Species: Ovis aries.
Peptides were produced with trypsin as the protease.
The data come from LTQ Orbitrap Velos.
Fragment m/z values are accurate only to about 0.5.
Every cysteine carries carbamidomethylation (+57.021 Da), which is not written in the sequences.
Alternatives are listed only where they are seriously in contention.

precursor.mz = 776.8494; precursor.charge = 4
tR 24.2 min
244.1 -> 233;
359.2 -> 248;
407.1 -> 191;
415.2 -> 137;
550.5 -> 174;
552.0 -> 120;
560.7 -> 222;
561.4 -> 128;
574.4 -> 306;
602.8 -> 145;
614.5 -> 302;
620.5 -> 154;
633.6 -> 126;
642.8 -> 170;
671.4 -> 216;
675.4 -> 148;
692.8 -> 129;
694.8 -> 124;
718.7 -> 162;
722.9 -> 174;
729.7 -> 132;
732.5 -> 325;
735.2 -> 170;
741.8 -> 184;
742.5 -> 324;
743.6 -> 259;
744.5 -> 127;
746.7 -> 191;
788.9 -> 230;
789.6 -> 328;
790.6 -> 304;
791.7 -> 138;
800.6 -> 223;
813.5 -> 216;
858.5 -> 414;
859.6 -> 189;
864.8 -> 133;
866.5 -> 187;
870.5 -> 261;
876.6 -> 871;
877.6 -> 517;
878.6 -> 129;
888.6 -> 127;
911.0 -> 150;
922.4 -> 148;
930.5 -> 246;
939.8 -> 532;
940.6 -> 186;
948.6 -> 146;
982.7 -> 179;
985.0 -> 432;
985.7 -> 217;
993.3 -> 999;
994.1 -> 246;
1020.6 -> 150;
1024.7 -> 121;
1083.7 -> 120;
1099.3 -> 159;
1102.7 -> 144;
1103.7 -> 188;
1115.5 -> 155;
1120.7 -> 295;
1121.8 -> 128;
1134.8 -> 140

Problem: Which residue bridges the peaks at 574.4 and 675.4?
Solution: Observed 101.0, residue mass 101.0, matched to threonine (T).

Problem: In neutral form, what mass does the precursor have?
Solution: 3103.368 Da, calculated as (m/z − 1.00728) × 4.

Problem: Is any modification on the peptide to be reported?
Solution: The answer is no.

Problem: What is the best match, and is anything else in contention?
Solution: DSRPSQAAGDNQGDEAKEQPFSGGTSQDPK
Estimated confidence: 99%
Other candidates: n/a

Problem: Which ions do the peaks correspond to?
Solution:
ion	m/z
y2 or y4²⁺	244.1
b3 or y3	359.2
b11²⁺	550.5
y5	574.4
b12²⁺	614.5
b6	671.4
y6	675.4
y7	732.5
b7	742.5
y15²⁺	788.9
y8	789.6
b16²⁺	800.6
b8	813.5
b17²⁺	864.8
b9	870.5
y9	876.6
y9 13C	877.6
y17²⁺	911.0
y18²⁺	939.8
b10	985.7
b19²⁺	993.3
y11-H2O	1102.7
y11-NH3	1103.7
b21²⁺	1115.5
y11	1120.7
y11 13C	1121.8